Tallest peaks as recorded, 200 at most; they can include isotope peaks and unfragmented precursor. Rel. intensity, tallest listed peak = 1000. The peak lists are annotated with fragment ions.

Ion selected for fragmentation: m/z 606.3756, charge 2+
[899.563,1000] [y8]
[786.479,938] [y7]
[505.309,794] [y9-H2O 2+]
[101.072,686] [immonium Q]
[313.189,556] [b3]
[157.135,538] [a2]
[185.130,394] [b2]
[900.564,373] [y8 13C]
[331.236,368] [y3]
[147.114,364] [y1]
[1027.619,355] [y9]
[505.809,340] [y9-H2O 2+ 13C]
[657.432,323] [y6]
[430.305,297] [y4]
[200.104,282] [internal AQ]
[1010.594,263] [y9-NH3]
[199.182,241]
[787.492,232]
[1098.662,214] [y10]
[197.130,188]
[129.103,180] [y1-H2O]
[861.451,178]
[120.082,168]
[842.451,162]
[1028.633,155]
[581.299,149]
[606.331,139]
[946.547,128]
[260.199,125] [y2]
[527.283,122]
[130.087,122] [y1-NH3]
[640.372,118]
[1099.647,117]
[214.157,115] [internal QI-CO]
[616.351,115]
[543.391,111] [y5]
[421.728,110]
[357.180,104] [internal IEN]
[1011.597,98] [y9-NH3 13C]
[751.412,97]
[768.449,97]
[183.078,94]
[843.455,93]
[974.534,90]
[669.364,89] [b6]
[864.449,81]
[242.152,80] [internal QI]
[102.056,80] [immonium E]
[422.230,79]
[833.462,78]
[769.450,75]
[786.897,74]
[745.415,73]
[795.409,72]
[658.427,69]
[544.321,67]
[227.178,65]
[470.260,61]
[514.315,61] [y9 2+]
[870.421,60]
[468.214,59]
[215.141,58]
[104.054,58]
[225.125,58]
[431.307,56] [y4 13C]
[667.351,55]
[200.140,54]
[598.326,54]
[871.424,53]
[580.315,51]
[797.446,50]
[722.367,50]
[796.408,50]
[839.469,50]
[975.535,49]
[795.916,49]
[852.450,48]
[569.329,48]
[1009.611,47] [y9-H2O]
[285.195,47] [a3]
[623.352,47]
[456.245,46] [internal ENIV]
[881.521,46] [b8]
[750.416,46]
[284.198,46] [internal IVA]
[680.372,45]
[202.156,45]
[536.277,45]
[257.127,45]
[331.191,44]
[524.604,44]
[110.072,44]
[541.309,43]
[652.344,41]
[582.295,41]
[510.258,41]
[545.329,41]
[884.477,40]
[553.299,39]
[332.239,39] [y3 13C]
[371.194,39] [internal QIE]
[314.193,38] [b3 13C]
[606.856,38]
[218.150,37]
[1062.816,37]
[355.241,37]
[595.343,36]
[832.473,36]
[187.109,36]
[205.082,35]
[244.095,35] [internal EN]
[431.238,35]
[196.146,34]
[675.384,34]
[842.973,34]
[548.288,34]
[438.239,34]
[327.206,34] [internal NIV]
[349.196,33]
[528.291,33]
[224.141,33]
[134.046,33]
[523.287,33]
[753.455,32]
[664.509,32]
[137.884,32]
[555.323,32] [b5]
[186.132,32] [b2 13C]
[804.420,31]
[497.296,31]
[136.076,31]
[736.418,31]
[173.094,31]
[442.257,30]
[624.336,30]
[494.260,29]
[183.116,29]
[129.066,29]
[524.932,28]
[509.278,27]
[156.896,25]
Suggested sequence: LAQIENIVAIK - probable; LAQIENIVALK - outside chance
Mass alone cannot separate the I and L versions.
Elemental formula: C55H98N14O16; Mass error: +6.7 ppm; Observed mass: 1210.737 Da; Residues whose order the peaks leave open: none

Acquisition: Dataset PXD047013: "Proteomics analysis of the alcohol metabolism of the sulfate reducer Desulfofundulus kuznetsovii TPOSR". The origin of the sample is Desulfofundulus sp. TPOSR. The sample: strain: TPOSR (DSM 110707); genome: GCF_011393055.1; material: cells; treatment: methanol (20 mM) as electron donor; time: mid-exponential phase. Proteolysis was carried out with trypsin. Acquisition: HCD on Orbitrap Exploris 480.